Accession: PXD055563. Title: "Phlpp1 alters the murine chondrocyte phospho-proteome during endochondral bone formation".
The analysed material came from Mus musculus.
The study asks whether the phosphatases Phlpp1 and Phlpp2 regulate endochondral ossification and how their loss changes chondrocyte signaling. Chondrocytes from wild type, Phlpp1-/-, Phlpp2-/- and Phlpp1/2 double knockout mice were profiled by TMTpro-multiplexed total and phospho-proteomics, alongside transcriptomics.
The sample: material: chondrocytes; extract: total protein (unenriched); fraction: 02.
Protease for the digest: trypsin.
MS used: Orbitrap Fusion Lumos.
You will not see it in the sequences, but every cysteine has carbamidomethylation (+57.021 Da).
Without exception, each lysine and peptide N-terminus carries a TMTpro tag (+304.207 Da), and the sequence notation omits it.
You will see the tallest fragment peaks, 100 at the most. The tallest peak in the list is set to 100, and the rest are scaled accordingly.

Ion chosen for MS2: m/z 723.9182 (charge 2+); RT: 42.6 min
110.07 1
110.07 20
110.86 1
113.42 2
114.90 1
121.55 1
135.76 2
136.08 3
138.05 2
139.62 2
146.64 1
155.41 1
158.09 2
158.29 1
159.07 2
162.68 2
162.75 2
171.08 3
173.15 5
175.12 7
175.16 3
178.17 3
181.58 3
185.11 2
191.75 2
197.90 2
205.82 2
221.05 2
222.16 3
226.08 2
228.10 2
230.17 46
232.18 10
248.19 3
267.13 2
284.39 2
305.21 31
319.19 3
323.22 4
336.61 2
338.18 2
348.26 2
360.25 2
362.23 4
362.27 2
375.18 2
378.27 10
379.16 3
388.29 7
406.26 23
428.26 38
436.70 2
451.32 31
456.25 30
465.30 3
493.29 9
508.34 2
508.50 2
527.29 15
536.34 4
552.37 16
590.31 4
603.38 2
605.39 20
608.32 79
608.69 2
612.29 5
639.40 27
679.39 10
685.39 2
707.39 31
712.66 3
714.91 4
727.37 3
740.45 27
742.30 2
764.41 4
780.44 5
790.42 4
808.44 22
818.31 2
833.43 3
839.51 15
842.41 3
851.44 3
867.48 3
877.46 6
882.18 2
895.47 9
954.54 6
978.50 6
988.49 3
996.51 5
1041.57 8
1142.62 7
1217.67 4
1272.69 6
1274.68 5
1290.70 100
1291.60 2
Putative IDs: {"TSDVTSTK": "99%"}
Modifications: only the fixed ones; Formula: C49[13C]14H109N11[15N]4O22; Precursor mass error: -0.3 ppm; Matched intensity: 46%; Bonds covered: 7 of 7; Taxon: Mus musculus; Neutral mass: 1445.822 Da; Order taken from the database: none
Fragment matches: y(1) = 451.32 | y(2) = 552.37 | y(3) = 639.40 | y(4) = 740.45 | y(5) = 839.51 | y(6) = 954.54 | y(7) = 1041.57 | b(1) = 406.26 | b(2) = 493.29 | b(3) = 608.32 | b(4) = 707.39 | b(5) = 808.44 | b(6) = 895.47 | b(7) = 996.51 | b(3)-H2O = 590.31 | b(5)-H2O = 790.42 | b(6)-H2O = 877.46 | b(7)-H2O = 978.50 | a(1) = 378.27 | a(2) = 465.30 | a(4) = 679.39 | a(5) = 780.44 | a(6) = 867.48 | precursor-H2O²⁺ = 714.91 | cleaved tag = 305.21